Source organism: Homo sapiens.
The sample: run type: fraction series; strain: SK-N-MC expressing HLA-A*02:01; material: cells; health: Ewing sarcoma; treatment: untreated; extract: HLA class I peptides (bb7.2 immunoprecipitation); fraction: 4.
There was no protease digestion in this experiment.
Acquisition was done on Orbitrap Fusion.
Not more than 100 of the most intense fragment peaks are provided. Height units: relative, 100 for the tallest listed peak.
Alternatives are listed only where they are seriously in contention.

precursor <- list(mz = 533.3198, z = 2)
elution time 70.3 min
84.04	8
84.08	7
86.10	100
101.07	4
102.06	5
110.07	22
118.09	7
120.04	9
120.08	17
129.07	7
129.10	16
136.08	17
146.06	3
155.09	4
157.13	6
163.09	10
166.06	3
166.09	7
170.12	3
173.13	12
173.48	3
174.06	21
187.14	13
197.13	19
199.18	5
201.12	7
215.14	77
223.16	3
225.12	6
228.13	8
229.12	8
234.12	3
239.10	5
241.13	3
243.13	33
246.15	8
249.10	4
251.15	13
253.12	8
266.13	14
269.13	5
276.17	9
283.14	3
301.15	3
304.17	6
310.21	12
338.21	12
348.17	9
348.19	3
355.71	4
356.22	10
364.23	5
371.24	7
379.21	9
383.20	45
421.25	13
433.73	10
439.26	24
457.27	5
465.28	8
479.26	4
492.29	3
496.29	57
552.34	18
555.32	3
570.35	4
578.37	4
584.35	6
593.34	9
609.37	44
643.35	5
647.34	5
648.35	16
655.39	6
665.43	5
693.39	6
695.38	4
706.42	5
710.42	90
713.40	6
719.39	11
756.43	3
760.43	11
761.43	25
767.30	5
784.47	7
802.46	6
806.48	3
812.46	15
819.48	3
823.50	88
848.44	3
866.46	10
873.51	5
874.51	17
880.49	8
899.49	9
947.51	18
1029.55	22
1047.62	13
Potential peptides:
* EIITIIHQV (firm)
Chemical formula: C49H84N12O14
Error: +1.9 ppm
Matched intensity: 58%
Protein match: BCLAF1 and THRAP3 family member 3 (BCLAF3, A2AJT9)
Order taken from the database: E1-I2
Assignments:
imm(E-18) 84.04
imm(L/I) 86.10
imm(Q) 101.07
a1 102.06
imm(H) 110.07
y1 118.09
a2 215.14
internal IH-28 223.16
b2-18 225.12
y2-18 228.13
y2-17 229.12
b2 243.13
y2 246.15
internal IH 251.15
internal HQ 266.13
b3-18 338.21
y6^2 355.71
b3 356.22
internal IIH 364.23
internal IHQ 379.21
y3 383.20
b4-18 439.26
b4 457.27
internal TIIH 465.28
y4-17 479.26
internal IIHQ 492.29
y4 496.29
b5-18 552.34
b5 570.35
y5 609.37
b6-18 665.43
y6-17 693.39
y6 710.42
y7-17 806.48
y7 823.50
Looks chimeric with: SLFAGGM(ox)LRV (2+), giving b2 201.12, b3 348.19, y6 648.35, y7 719.39, y8 866.46